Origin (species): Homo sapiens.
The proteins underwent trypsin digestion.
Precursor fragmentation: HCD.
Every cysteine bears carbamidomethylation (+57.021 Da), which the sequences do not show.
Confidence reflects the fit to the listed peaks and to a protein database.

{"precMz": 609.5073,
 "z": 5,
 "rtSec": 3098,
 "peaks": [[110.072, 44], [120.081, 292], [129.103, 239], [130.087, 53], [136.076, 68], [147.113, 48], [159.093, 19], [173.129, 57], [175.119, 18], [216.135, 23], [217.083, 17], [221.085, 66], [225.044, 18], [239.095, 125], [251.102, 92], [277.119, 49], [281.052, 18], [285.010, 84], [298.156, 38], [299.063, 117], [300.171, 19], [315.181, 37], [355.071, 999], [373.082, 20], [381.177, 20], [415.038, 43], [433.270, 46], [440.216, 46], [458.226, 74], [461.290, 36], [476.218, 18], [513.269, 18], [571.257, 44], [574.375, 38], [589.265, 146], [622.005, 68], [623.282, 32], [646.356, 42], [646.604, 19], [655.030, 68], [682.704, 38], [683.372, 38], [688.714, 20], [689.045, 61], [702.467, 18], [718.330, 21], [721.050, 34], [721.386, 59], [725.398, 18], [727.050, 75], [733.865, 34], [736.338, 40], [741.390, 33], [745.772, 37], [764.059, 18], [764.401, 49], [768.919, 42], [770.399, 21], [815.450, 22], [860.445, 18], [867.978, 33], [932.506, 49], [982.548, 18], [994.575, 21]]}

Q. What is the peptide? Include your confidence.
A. [+42.0106]-ASKEMFEDTVEERVINEEYKIWKK
Confidence: almost certain

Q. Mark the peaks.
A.
120.081,immonium F
129.103,y1-H2O
130.087,y1-NH3
136.076,immonium Y
147.113,y1
159.093,immonium W
433.270,y6²⁺
440.216,b4-H2O
458.226,b4
461.290,y3
476.218,int. SKEM
571.257,b5-H2O
574.375,y4
589.265,b5
622.005,y14³⁺
655.030,y15³⁺
688.714,y16³⁺
702.467,y5
718.330,b6-H2O
727.050,y17³⁺
736.338,b6
867.978,y13²⁺
932.506,y14²⁺
994.575,y7

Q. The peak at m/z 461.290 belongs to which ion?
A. The peak at m/z 461.290 comes from y3, that is, the last 3 residues (WKK), charge 1+.

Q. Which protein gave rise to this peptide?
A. Histone-binding protein RBBP7 (RBBP7, Q16576), residues 2 to 25.

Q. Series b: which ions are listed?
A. b4, b5 and b6.